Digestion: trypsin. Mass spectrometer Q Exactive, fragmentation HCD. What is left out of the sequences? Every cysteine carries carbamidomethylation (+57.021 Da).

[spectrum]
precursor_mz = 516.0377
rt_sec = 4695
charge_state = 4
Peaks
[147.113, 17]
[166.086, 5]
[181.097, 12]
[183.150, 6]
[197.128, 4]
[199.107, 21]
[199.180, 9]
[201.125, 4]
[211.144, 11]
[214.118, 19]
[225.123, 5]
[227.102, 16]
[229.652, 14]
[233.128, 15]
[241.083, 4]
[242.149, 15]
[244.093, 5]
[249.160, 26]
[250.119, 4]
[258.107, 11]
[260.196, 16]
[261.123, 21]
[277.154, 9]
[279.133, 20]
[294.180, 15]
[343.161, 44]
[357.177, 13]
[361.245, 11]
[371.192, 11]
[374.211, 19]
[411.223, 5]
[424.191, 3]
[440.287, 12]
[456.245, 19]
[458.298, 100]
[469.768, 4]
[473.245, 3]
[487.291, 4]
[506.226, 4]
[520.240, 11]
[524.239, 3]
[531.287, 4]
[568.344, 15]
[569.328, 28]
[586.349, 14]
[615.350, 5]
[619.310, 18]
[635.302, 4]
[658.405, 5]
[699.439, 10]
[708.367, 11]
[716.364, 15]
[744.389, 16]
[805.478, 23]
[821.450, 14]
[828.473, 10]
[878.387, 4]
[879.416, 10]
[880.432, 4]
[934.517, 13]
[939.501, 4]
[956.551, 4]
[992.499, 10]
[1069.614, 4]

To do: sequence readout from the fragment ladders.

The precursor is at m/z 516.0377, its charge is 4+, and its neutral mass is 2060.122 Da.

y series read C-terminus first; origin at water plus a proton (19.018):
y1 147.113: +128.095 = K
y2 260.196: +113.083 = L/I
y3 361.245: +101.049 = T
y4 458.298: +97.053 = P
y5 586.349: +128.051 = Q
y6 699.439: +113.090 = L/I
y7 828.473: +129.034 = E
y8 956.551: +128.078 = Q
Remaining mass between the last y ion and MH+: 1104.58 = an open gap

Stepping through the b ions from the N-terminus, beginning from a proton (1.007):
b2 214.118: +213.111 = tentatively G + R, or N + V, order unknown
b3 343.161: +129.043 = E
b4 456.245: +113.084 = L/I
b5 619.310: +163.065 = Y
b6 716.364: +97.054 = P
b7 879.416: +163.052 = Y
b8 992.499: +113.083 = L/I

Across the two ladders, b 992.499 to the complement of y 956.551: 113.09 = L/I

Combined: <213.111>ELYPYLLQELQPTLK. These steps give only the mass of each gap. L is written for L/I.

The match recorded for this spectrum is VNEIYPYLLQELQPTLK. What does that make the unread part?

213.111: VN, 213.111 by calculation
The peptide's calculated mass is 2060.119 Da.

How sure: 99%
Annotated peaks: y4 (458.298) | b3 (343.161) | y5-17 (569.328) | IY-28 internal (249.160) | YP internal (261.123) | PT internal (199.107) | b2 (214.118) | b4 (456.245) | b5 (619.310) | y1 (147.113) | y2 (260.196) | PYLLQE internal (744.389) | LQ internal (242.149) | YP-28 internal (233.128) | y5-18 (568.344) | b6 (716.364) | y5 (586.349) | y4^2+ (229.652) | NEI internal (357.177) | PT-18 internal (181.097) | y4-18 (440.287) | LQE internal (371.192) | NEIY internal (520.240) | QE internal (258.107) | y3 (361.245) | b8 (992.499) | y6 (699.439) | b7 (879.416) | y7 (828.473) | IY internal (277.154) | NE internal (244.093) | PYLLQ internal (615.350) | y8-18^2+ (469.768) | PYLL internal (487.291) | y9 (1069.614) | y8-17 (939.501) | y8 (956.551)